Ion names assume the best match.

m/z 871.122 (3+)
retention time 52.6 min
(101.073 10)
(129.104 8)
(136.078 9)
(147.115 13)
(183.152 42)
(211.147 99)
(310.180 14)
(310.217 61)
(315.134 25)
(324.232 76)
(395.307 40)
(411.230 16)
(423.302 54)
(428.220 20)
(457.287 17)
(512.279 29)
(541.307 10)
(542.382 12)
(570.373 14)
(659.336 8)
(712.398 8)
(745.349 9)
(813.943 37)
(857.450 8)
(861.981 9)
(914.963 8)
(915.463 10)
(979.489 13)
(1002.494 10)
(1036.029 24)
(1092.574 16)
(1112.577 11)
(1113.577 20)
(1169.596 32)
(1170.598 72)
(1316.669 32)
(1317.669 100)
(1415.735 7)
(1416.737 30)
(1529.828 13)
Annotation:
101.073,imm(Q)
315.134,b(3)
428.220,b(4)
541.307,b(5)
745.349,y(6)
857.450,y(16)^2
914.963,y(17)^2
915.463,y(8)
979.489,y(18)^2
1002.494,y(9)
1036.029,y(19)^2
1092.574,y(20)^2
Sequence: DAQLLLEDIGGKENISAVTHC(cam)ATR, probability 90%
Calculated monoisotopic mass: 2610.3072 Da
Backbone bonds with an ion: 9 of 23
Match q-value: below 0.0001
Neutral mass: 2610.344 Da
Order taken from the database: D1-Q3, I9-I15, A17-V18, T19-R24
Likely co-fragmented peptide: LPLVFGGSQQTVTTYK (2+, m/z 869.98): y(1) 147.115, b(2) 211.147, y(2) 310.180, b(3) 324.232, y(3) 411.230, b(4) 423.302, y(4) 512.279, b(5) 570.373, y(6) 712.398, y(10) 1112.577, y(11) 1169.596, y(12) 1316.669, y(13) 1415.735

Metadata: Conditions of this sample: material: bacterial cells; medium: meat simulation medium; time: exponential growth phase. Digest: trypsin. Acquired on Q Exactive HF-X with HCD.